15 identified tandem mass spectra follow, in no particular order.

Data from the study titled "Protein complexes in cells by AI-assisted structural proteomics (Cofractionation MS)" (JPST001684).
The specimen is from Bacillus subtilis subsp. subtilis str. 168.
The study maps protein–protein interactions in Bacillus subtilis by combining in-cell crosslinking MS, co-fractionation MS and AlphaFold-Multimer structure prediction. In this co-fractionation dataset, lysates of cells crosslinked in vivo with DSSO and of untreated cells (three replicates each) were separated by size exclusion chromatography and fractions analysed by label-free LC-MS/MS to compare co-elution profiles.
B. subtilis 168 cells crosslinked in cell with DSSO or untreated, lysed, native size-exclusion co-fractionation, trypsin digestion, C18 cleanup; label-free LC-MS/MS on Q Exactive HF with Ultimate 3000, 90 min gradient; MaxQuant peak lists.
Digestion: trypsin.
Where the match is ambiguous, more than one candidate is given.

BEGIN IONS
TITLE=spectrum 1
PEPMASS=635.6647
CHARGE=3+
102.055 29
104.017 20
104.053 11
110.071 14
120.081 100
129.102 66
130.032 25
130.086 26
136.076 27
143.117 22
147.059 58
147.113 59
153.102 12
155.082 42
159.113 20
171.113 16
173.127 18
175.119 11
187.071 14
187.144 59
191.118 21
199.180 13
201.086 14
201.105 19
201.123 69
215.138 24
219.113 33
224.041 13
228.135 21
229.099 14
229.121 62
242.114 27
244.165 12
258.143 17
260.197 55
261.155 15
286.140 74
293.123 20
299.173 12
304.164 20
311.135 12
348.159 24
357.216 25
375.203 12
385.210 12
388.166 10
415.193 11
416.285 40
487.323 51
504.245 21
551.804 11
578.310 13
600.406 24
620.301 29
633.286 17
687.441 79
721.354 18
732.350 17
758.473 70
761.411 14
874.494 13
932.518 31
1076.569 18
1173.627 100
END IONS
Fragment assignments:
ion	m/z
y1	147.113
y2	260.197
y4	416.285
y5	487.323
y5(2+)	244.165
y6	600.406
y7	687.441
y8	758.473
y9	932.518
y11	1076.569
y12	1173.627
b2	229.121
b3	286.140
b4	385.210
b7	732.350
y1-H2O	129.102
y1-NH3	130.086
y12-H2O(2+)	578.310
a2	201.123
a3	258.143
a4	357.216
int PG	155.082
int EG	187.071
int FA-CO	191.118
int AE	201.086
int FA	219.113
int AGV	228.135
int PGS	242.114
int GVF	304.164
int GVFA	375.203
imm(E)	102.055
imm(F)	120.081
Peptide: VEGVFAEPGSC[+71.0371]ASIAGVLK 0.90
Protein match: Threonine synthase (thrC, P04990); Location: 278-296

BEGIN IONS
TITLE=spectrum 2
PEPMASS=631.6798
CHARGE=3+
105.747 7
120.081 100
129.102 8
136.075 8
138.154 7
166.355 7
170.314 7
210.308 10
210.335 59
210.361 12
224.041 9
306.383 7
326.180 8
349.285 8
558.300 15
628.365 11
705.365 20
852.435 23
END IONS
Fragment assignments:
ion	m/z
y5	558.300
y6	705.365
y7	852.435
b6	628.365
y3-NH3	326.180
imm(F)	120.081
Peptide: KGTEIVVSNLFFNTPAR 0.90
Mods: none; Chemical formula: C86H137N23O25; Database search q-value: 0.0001; Protein match: DNA mismatch repair protein MutL (mutL, P49850); Location: 140-156

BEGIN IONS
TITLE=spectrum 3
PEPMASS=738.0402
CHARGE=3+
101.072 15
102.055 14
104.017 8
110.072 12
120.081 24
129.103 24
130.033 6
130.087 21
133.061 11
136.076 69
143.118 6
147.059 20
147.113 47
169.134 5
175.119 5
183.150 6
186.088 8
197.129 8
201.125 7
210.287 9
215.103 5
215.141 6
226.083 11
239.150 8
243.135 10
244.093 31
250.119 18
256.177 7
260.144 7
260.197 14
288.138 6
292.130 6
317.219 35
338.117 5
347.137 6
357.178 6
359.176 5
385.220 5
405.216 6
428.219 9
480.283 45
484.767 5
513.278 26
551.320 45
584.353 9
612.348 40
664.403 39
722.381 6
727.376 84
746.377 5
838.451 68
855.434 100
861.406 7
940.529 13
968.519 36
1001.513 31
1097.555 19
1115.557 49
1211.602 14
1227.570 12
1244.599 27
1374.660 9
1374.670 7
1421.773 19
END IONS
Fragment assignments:
ion	m/z
y1	147.113
y2	260.197
y3	317.219
y4	480.283
y5	551.320
y6	664.403
y7	838.451
y8	1001.513
y9	1115.557
y10	1244.599
b2	256.177
b3	385.220
b4	513.278
b5	612.348
b6	727.376
b7	855.434
b7(2+)	428.219
b8	968.519
b8(2+)	484.767
b9	1097.555
b10	1211.602
b11	1374.670
y1-H2O	129.103
y1-NH3	130.087
y10-NH3	1227.570
b2-NH3	239.150
a5	584.353
a8	940.529
int VD	215.103
int LE-CO	215.141
int LE	243.135
int DQ	244.093
int C[+71.0371]I-CO	260.144
int C[+71.0371]I	288.138
int AYG	292.130
int YC[+71.0371]	338.117
int EQV	357.178
int C[+71.0371]IA	359.176
int IAYG	405.216
imm(Q)	101.072
imm(E)	102.055
imm(Y)	136.076
Peptide: VREQVDQLENYC[+71.0371]IAYGIK 0.90
Protein match: ATP-dependent helicase/deoxyribonuclease subunit B (addB, P23477); Location: 422-439

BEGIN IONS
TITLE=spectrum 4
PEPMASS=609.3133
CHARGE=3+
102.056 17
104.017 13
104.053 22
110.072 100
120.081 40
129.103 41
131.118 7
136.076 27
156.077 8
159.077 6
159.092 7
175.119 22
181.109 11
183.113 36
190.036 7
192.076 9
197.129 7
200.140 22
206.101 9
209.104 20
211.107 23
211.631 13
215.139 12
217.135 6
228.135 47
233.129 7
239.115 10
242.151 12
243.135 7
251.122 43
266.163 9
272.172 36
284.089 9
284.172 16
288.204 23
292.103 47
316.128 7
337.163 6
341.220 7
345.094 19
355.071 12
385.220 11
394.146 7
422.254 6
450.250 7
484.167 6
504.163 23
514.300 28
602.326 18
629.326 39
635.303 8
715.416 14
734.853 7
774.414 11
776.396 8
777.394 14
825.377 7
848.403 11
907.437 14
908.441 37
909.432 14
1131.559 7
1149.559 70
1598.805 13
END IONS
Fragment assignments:
ion	m/z
y2	284.172
y3	385.220
y9	1149.559
y13	1598.805
b2	228.135
b3	341.220
y1-H2O	129.103
y2-H2O	266.163
y9-H2O	1131.559
y10-NH3(2+)	635.303
y12-NH3(2+)	734.853
b2-NH3	211.107
a2	200.140
int QAH	337.163
int LQAH	450.250
imm(E)	102.056
imm(H)	110.072
imm(F)	120.081
imm(Y)	136.076
Peptide: LNLQAHPYDFIETHK 0.90
Mods: none; Chemical formula: C84H124N22O24; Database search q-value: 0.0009; Protein match: Protein IolH (iolH, P42418); Location: 142-156

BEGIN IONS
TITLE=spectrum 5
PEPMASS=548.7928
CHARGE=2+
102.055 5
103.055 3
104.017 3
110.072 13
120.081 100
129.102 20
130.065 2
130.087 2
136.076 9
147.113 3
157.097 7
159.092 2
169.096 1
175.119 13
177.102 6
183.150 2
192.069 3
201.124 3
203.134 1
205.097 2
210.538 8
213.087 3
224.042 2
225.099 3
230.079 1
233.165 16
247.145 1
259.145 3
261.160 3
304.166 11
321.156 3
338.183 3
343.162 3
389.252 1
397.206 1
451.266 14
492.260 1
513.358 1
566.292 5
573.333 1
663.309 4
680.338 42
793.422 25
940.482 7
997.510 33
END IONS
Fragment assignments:
ion	m/z
y1	175.119
y2	338.183
y3	451.266
y4	566.292
y5	680.338
y6	793.422
y7	940.482
y8	997.510
b2	157.097
b3	304.166
y2-NH3	321.156
y5-NH3	663.309
a2	129.102
int GF-CO	177.102
int GF	205.097
int ND	230.079
int FI-CO	233.165
int FI	261.160
int IND	343.162
imm(F)	120.081
imm(Y)	136.076
Peptide: VGFINDLYR 0.99
Mods: none; Chemical formula: C51H77N13O14; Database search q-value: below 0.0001; Protein match: Beta-galactosidase GanA (ganA, O07012); Location: 289-297

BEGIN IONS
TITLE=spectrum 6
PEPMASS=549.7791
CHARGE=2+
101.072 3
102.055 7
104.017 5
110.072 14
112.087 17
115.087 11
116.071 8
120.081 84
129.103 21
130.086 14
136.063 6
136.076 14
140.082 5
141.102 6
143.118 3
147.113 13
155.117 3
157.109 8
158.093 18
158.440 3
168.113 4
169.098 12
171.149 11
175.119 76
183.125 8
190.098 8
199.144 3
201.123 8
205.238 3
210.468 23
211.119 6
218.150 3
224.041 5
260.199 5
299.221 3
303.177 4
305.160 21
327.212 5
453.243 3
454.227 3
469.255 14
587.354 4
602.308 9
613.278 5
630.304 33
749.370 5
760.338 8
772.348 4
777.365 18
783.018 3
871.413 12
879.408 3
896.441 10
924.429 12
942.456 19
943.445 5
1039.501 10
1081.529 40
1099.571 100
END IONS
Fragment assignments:
ion	m/z
y1	175.119
y3	469.255
y5	772.348
y6	871.413
y7	942.456
b3	327.212
b5	630.304
b6	777.365
b7	924.429
y1-H2O	157.109
y1-NH3	158.093
y2-NH3	305.160
b2-NH3	211.119
b5-NH3	613.278
b6-NH3	760.338
a3	299.221
a5	602.308
a7	896.441
imm(E)	102.055
imm(R-NH3)	112.087
imm(F)	120.081
Peptide: RAVC[+71.0371]EFFR 0.90
Protein match: Uroporphyrinogen-III C-methyltransferase (nasF, P42437); Location: 314-321

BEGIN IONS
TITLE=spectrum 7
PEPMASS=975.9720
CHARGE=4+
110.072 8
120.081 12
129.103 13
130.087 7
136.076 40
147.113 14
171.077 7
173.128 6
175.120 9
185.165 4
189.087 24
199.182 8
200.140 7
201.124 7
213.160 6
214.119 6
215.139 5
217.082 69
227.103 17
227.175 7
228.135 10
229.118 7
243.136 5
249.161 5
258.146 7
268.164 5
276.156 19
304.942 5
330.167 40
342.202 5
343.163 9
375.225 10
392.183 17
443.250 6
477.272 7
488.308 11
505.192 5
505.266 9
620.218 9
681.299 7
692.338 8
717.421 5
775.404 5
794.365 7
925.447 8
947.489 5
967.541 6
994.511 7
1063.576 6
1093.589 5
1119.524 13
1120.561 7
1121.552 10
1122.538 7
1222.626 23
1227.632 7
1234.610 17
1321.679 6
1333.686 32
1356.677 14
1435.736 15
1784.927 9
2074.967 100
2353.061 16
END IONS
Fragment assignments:
ion	m/z
y1	147.113
y2	276.156
y3	375.225
y4	488.308
y8	967.541
y10	1227.632
y11	1356.677
y17	2074.967
y17(3+)	692.338
y18(2+)	1119.524
y19	2353.061
b2	217.082
b3	330.167
b4	443.250
b9	994.511
b10	1093.589
b11	1222.626
b12	1321.679
b13	1435.736
y1-H2O	129.103
y1-NH3	130.087
y2-H2O	258.146
a2	189.087
int LV-CO	185.165
int IL-CO	199.182
int NI-CO	200.140
int VE-CO	201.124
int LV	213.160
int VN	214.119
int TL	215.139
int PE	227.103
int IL	227.175
int NI	228.135
int VE	229.118
int EI	243.136
int LVE	342.202
int EVN	343.163
int IDY	392.183
int DYPE	505.192
int PEYDD	620.218
imm(H)	110.072
imm(Y)	136.076
Peptide: SEILETLAHVEVNIDYPEYDDVEEMTHQILVEK 0.99
Mods: none; Chemical formula: C172H266N40O61S; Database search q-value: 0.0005; Protein match: tRNA modification GTPase MnmE (mnmE, P25811); Location: 165-197

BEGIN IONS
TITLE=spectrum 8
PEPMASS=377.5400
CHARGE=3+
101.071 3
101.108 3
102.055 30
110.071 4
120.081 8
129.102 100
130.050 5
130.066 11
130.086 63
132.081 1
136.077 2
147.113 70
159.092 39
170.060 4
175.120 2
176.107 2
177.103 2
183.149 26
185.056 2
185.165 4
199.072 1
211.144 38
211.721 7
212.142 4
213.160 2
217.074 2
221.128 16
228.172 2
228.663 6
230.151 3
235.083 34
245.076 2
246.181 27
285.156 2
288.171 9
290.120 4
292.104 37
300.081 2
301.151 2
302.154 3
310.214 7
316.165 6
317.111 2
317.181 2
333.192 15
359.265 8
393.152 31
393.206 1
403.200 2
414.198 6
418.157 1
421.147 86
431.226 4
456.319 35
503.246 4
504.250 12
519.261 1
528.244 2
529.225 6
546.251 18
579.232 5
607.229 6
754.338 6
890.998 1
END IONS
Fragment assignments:
ion	m/z
y1	147.113
y2	246.181
y3	359.265
y4	456.319
y4(2+)	228.663
b2	230.151
b3	317.181
b3(2+)	159.092
b4	431.226
b5	546.251
y1-H2O	129.102
y1-NH3	130.086
y2-H2O	228.172
b2-H2O	212.142
b4-NH3	414.198
b5-H2O	528.244
b5-NH3	529.225
b7-H2O	754.338
a1	101.108
int PLV	310.214
int SND	317.111
int TSND	418.157
imm(E)	102.055
Peptide: KTSNDEPLVK 0.99
Mods: none; Chemical formula: C48H83N13O18; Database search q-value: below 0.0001; Protein match: Bifunctional protein PyrR (pyrR, P39765); Location: 79-88

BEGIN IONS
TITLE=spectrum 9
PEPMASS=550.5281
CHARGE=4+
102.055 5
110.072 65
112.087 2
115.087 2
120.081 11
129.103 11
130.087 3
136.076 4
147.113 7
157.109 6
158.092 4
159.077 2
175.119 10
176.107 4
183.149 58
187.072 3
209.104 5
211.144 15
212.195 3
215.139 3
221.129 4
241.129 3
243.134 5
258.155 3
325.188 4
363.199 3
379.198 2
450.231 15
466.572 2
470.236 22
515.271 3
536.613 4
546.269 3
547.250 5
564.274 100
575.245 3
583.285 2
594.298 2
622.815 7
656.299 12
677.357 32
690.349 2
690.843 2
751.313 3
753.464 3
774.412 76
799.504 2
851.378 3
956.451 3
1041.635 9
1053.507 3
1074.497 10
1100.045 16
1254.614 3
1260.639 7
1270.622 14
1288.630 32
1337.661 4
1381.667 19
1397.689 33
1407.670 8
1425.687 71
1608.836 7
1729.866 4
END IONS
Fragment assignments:
ion	m/z
y1	175.119
y3	363.199
y4	450.231
y5	564.274
y6	677.357
y7	774.412
y13(3+)	515.271
y15	1729.866
b2	258.155
b4	470.236
b6	656.299
b9	1074.497
b10(2+)	594.298
b11	1288.630
b12	1425.687
y1-H2O	157.109
y1-NH3	158.092
y5-NH3	547.250
y7-NH3(2+)	379.198
y12-NH3(2+)	690.349
b2-NH3	241.129
b11-H2O	1270.622
b12-H2O	1407.670
a11	1260.639
a12	1397.689
parent-NH3(4+)	546.269
parent(2+)	1100.045
int GE-CO	159.077
int PI-CO	183.149
int GE	187.072
int PI	211.144
int IT	215.139
int PIN	325.188
imm(E)	102.055
imm(H)	110.072
imm(R-NH3)	112.087
imm(F)	120.081
Peptide: RTPDGEFRDITHPINSSTR 0.99
Mods: none; Chemical formula: C92H147N31O32; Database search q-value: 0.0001; Protein match: Putative septation protein SpoVG (spoVG, P28015); Location: 51-69

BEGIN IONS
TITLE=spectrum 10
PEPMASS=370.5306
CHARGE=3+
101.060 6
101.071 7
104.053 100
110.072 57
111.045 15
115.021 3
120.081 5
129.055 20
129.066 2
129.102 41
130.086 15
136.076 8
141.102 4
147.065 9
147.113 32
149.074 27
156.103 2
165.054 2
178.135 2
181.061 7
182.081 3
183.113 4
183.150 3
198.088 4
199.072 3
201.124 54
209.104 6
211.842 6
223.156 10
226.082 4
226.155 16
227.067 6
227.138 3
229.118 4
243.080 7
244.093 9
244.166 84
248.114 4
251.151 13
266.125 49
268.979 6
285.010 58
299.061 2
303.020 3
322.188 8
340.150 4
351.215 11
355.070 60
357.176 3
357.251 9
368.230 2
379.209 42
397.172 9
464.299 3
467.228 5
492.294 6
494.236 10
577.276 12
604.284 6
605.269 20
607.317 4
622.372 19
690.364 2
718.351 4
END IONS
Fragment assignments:
ion	m/z
y1	147.113
y2	244.166
y3	357.251
y6	622.372
y7(2+)	368.230
y1-H2O	129.102
y1-NH3	130.086
y2-H2O	226.155
y2-NH3	227.138
b2-NH3	243.080
int GAH	266.125
int AHI	322.188
int QDL	357.176
int LGAH	379.209
imm(Q)	101.071
imm(M)	104.053
imm(H)	110.072
Peptide: MQDLGAHIPK 0.99
Mods: none; Chemical formula: C48H80N14O14S; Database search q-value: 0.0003; Protein match: 3-dehydroquinate dehydratase (aroD, P35146); Location: 161-170

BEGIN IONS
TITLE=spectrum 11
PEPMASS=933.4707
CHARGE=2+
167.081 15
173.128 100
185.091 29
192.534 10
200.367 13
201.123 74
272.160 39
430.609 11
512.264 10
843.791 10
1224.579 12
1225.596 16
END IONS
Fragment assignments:
ion	m/z
y4	512.264
y10	1224.579
b2	201.123
b3	272.160
a2	173.128
int SP-H2O	167.081
int SP	185.091
Peptide: SIASPSVGDFVFFTTYK 0.90
Mods: none; Chemical formula: C89H128N18O26; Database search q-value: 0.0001; Protein match: Probable peptidoglycan endopeptidase LytE (lytE, P54421); Location: 275-291

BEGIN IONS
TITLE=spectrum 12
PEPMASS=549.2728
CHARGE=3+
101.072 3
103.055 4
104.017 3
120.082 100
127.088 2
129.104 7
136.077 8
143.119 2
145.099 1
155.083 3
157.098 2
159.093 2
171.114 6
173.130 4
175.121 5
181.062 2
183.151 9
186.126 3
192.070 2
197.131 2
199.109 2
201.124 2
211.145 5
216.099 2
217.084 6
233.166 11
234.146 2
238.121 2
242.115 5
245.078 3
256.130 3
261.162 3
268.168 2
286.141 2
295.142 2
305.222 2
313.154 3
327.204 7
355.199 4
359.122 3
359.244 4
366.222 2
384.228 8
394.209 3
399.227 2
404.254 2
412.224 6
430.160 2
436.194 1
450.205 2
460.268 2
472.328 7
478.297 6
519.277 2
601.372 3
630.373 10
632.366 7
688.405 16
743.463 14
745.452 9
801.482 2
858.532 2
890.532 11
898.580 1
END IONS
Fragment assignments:
ion	m/z
y1	175.121
y3	359.244
y4	472.328
y5	601.372
y6	688.405
y7	801.482
b2	245.078
b3	359.122
b4	430.160
a2	217.084
imm(Q)	101.072
Peptide: DENAAESQISELALR 0.90
Mods: none; Chemical formula: C67H112N20O28; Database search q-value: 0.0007; Protein match: RsbT co-antagonist protein RsbRA (rsbRA, P42409); Location: 59-73

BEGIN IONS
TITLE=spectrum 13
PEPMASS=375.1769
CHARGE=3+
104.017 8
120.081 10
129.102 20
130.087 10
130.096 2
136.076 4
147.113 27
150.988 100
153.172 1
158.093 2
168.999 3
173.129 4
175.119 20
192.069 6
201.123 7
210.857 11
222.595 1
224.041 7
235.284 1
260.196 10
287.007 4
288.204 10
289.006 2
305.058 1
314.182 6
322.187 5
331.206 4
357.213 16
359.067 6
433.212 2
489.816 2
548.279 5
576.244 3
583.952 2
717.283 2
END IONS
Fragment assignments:
ion	m/z
y1	175.119
y2	322.187
y4	548.279
b4	314.182
b6	576.244
y1-NH3	158.093
b3-H2O(2+)	120.081
Peptide: KGAGM[Oxidation]DPEFR 0.90
Mods: oxidation on M5; Chemical formula: C47H74N14O16S; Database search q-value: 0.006; Protein match: Arginine decarboxylase (speA, P21885); Location: 30-39

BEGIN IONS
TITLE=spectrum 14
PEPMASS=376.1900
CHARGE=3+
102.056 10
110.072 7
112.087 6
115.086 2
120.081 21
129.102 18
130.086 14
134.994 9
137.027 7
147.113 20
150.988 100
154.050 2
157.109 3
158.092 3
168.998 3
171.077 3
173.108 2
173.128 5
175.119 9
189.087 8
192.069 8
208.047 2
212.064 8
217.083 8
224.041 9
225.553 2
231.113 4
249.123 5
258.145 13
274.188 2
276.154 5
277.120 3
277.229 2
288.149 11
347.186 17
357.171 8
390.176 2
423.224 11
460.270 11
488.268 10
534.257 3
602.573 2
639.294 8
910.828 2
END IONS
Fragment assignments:
ion	m/z
y1	147.113
y2	276.154
y3	423.224
y5	639.294
b2	288.149
b4	488.268
y1-H2O	129.102
y1-NH3	130.086
y2-H2O	258.145
y4-H2O	534.257
b3-H2O	357.171
a3	347.186
a4	460.270
imm(E)	102.056
imm(R-NH3)	112.087
imm(F)	120.081
Peptide: RMSLSEFEK 0.99
Mods: none; Chemical formula: C48H79N13O16S; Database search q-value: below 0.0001; Protein match: DNA topoisomerase 4 subunit A (parC, Q45066); Location: 717-725

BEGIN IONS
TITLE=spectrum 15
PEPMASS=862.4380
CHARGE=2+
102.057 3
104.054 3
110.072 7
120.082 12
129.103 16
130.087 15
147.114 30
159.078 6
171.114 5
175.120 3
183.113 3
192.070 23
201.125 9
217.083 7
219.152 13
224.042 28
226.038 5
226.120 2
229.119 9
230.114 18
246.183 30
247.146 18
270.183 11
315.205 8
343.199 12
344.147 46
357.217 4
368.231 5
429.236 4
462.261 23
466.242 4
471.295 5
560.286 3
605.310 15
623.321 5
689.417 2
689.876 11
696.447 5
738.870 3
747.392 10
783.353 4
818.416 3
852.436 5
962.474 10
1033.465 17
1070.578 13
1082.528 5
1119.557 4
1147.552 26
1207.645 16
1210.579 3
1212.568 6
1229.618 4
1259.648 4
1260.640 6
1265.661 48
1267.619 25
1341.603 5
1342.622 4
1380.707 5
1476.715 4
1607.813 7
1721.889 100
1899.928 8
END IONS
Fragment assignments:
ion	m/z
y1	175.120
y5	605.310
y8	818.416
y10	962.474
y12	1212.568
y13	1341.603
b2	171.114
b3	270.183
b12	1119.557
imm(E)	102.057
imm(F)	120.082
Peptide: GIVIESYGSGGVPFEGR 0.90
Mods: none; Chemical formula: C77H118N20O25; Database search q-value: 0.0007; Protein match: L-asparaginase 1 (ansA, P26900); Location: 228-244